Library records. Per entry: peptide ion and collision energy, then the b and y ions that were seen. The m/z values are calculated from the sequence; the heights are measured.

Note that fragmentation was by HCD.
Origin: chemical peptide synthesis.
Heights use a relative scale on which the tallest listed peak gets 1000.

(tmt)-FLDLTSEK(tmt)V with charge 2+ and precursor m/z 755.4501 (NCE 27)
```
377.239 <320> <b(1)>
475.344 <220> <y(2)>
490.323 <270> <b(2)>
604.387 <100> <y(3)>
605.350 <1000> <b(3)>
691.419 <180> <y(4)>
696.911 <540> <b(8)++>
718.434 <160> <b(4)>
792.466 <240> <y(5)>
819.481 <110> <b(5)>
905.551 <730> <y(6)>
1020.577 <240> <y(7)>
1035.556 <170> <b(7)>
1133.661 <260> <y(8)>
```

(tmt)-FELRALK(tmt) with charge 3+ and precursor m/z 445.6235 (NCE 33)
```
245.184 <10> <y(2)++>
358.753 <20> <y(4)++>
376.276 <300> <y(1)>
377.239 <90> <b(1)>
388.237 <150> <b(4)++>
415.295 <1000> <y(5)++>
423.755 <30> <b(5)++>
479.816 <40> <y(6)++>
480.297 <50> <b(6)++>
489.360 <120> <y(2)>
506.281 <510> <b(2)>
560.397 <210> <y(3)>
619.365 <70> <b(3)>
```

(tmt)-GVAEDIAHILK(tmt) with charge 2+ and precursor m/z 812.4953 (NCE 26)
```
287.192 <50> <b(1)>
376.276 <1000> <y(1)>
386.260 <190> <b(2)>
457.297 <140> <b(3)>
489.360 <630> <y(2)>
511.777 <120> <b(8)++>
568.319 <90> <b(9)++>
586.340 <200> <b(4)>
602.444 <250> <y(3)>
624.861 <70> <b(10)++>
701.367 <650> <b(5)>
739.503 <350> <y(4)>
810.540 <270> <y(5)>
814.451 <240> <b(6)>
885.488 <360> <b(7)>
923.624 <370> <y(6)>
1022.547 <270> <b(8)>
1038.651 <160> <y(7)>
1135.631 <340> <b(9)>
1167.693 <100> <y(8)>
1238.731 <150> <y(9)>
1248.715 <370> <b(10)>
```

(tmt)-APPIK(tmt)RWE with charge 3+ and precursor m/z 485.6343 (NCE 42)
```
148.060 <50> <y(1)>
301.207 <1000> <b(1)>
334.140 <30> <y(2)>
398.260 <200> <b(2)>
483.331 <170> <b(5)++>
490.241 <50> <y(3)>
529.321 <130> <y(6)++>
577.848 <710> <y(7)++>
608.397 <60> <b(4)>
847.499 <30> <y(4)>
1057.636 <170> <y(6)>
1154.688 <40> <y(7)>
```

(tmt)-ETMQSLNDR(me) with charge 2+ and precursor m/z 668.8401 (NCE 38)
```
189.135 <1000> <y(1)>
304.162 <60> <y(2)>
359.213 <260> <b(1)>
418.204 <30> <y(3)>
460.260 <150> <b(2)>
531.289 <40> <y(4)>
591.301 <130> <b(3)>
618.321 <60> <y(5)>
719.360 <120> <b(4)>
746.379 <40> <y(6)>
806.392 <110> <b(5)>
877.420 <20> <y(7)>
919.476 <20> <b(6)>
978.467 <50> <y(8)>
1033.519 <10> <b(7)>
1148.546 <40> <b(8)>
```

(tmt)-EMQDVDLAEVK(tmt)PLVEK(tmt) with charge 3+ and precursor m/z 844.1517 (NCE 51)
```
359.213 <1000> <b(1)>
376.276 <360> <y(1)>
490.253 <350> <b(2)>
505.318 <200> <y(2)>
604.387 <120> <y(3)>
618.312 <210> <b(3)>
717.471 <40> <y(4)>
733.339 <750> <b(4)>
814.524 <110> <y(5)>
832.407 <80> <b(5)>
947.434 <550> <b(6)>
1060.518 <80> <b(7)>
1131.555 <50> <b(8)>
1260.598 <30> <b(9)>
```

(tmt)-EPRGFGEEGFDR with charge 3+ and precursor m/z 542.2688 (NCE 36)
```
175.119 <790> <y(1)>
290.146 <50> <y(2)>
306.687 <150> <b(3)++>
335.198 <30> <b(4)++>
359.213 <650> <b(1)>
408.732 <10> <b(5)++>
456.266 <20> <b(2)>
494.236 <270> <y(4)>
501.764 <160> <b(7)++>
566.285 <170> <b(8)++>
585.270 <10> <y(10)++>
594.796 <290> <b(9)++>
623.278 <200> <y(5)>
633.797 <1000> <y(11)++>
668.330 <120> <b(10)++>
725.844 <630> <b(11)++>
752.321 <70> <y(6)>
809.342 <220> <y(7)>
956.411 <50> <y(8)>
1013.432 <170> <y(9)>
1188.585 <30> <b(9)>
```